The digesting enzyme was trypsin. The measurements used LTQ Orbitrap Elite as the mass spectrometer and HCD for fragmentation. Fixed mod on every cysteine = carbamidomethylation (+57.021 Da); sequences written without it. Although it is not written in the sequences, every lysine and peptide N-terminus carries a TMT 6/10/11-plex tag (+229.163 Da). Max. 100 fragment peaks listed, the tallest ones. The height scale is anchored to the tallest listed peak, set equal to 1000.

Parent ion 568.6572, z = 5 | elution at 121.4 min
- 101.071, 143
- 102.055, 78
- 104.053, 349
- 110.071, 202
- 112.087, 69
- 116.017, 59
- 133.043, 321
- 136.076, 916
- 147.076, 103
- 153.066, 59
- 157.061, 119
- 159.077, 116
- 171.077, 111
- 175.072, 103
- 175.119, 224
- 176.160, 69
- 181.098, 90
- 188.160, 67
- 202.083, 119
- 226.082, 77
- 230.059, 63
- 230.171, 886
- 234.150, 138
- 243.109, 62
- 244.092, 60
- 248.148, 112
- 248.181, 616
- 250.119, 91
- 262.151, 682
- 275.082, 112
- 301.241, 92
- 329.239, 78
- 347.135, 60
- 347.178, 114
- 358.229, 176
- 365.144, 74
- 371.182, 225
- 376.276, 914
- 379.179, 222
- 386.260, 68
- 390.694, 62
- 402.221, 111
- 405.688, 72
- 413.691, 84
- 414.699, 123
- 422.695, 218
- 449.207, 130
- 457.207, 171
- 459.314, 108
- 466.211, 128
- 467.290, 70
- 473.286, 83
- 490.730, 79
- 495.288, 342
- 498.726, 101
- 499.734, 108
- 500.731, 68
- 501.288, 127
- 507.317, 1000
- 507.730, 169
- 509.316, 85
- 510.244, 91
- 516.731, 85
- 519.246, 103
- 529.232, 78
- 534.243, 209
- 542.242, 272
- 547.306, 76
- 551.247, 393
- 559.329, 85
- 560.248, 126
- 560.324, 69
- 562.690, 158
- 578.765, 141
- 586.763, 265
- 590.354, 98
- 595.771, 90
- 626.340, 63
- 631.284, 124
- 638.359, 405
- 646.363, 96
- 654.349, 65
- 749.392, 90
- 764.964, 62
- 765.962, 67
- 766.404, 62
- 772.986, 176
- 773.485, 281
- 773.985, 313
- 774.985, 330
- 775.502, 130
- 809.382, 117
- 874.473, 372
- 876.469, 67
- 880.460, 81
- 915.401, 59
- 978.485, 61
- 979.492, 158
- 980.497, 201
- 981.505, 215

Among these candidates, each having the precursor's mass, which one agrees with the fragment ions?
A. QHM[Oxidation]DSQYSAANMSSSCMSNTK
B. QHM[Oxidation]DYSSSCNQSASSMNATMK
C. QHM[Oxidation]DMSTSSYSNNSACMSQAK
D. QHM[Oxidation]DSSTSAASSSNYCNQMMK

The peptide is QHM[Oxidation]DSSTSAASSSNYCNQMMK (D). A count of matched b and y ions gives 6 for A, 6 for B, 5 for C and 14 for D.

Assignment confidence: 99%
Assignments: {"507.317": "y2", "136.076": "imm(Y)", "376.276": "y1", "230.171": "whole tag", "638.359": "y3", "551.247": "b8-H2O^2", "104.053": "imm(M)", "495.288": "b2", "133.043": "imm(C(cam))", "586.763": "b9-H2O^2", "379.179": "b4^2", "422.695": "b5^2", "110.071": "imm(H)", "358.229": "b1", "457.207": "b6-H2O^2", "507.730": "b7-H2O^2", "101.071": "imm(Q)", "466.211": "b6^2", "560.248": "b8^2", "631.284": "b10^2", "248.148": "b2^2", "595.771": "b9^2", "749.392": "y4-NH3", "516.731": "b7^2", "413.691": "b5-H2O^2", "880.460": "y5", "365.144": "int(SNY)", "467.290": "a2", "347.135": "int(SNY-H2O)"}